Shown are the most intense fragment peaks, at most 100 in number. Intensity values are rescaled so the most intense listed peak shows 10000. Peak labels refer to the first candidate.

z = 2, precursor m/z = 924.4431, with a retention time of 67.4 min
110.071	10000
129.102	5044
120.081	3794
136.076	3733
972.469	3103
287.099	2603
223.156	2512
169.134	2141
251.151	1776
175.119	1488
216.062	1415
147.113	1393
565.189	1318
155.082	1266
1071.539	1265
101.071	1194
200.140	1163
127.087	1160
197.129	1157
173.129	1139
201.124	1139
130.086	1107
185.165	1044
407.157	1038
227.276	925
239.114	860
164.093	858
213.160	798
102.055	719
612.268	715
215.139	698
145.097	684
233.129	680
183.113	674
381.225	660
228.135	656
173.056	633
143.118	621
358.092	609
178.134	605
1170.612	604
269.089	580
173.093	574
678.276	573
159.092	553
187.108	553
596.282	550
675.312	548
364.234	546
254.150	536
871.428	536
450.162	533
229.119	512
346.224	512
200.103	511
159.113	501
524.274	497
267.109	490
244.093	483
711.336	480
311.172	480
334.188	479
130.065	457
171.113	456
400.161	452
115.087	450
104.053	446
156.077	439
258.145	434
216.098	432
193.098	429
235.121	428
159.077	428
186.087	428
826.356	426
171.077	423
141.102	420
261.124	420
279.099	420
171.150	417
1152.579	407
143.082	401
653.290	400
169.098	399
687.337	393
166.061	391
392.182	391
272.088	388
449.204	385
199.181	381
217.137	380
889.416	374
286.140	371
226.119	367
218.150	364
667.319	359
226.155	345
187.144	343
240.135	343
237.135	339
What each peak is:
ion	m/z
y1-H2O	129.102
imm(Y)	136.076
y8	972.469
b3	287.099
b2	216.062
y1	147.113
b5	565.189
y9	1071.539
y1-NH3	130.086
internal GAYD	407.157
internal PSTYY	612.268
y10	1170.612
b3-H2O	269.089
b6	678.276
b4	450.162
y4	524.274
internal PSTYYV	711.336
y5	687.337
internal YDL	392.182
internal PSTY	449.204
internal PST	286.140
Sequence: [Carbamyl]-DGAYDLVVPSTYYVDK
Chance of being right: 90%
Modified residues: carbamylation on the N-terminus; Elemental formula: C84H122N18O29; Precursor error: +4.9 ppm; Intensity explained: 30%; Bonds covered: 10 of 15; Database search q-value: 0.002; Neutral mass: 1846.872 Da; Order taken from the database: D1-G2, P9-T11, Y13-D15

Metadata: Protease: trypsin. Tandem mass spectra were obtained by HCD.